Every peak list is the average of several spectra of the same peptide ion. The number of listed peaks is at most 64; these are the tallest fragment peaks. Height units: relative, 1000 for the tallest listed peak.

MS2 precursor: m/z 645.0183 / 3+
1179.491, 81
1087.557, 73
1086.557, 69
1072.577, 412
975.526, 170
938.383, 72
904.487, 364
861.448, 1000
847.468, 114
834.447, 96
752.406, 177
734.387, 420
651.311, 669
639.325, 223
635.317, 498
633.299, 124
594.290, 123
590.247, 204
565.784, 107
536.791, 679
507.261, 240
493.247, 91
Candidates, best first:
1) HNQLTGPIPAGLVQGQFR, probability 99%
Mods: none; Molecular formula: C86H137N27O24
Peak annotations: b4 = 493.247 | y4 = 507.261 | y10 2+ = 536.791 | b5 = 594.290 | b6-H2O = 633.299 | y5 = 635.317 | b6 = 651.311 | y6 = 734.387 | y7 = 847.468 | b8 = 861.448 | y8 = 904.487 | y9 = 975.526 | y10 = 1072.577 | b11 = 1086.557 | b11 iso1 = 1087.557

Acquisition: The material is from Zea mays. Fragmentation was carried out by CID.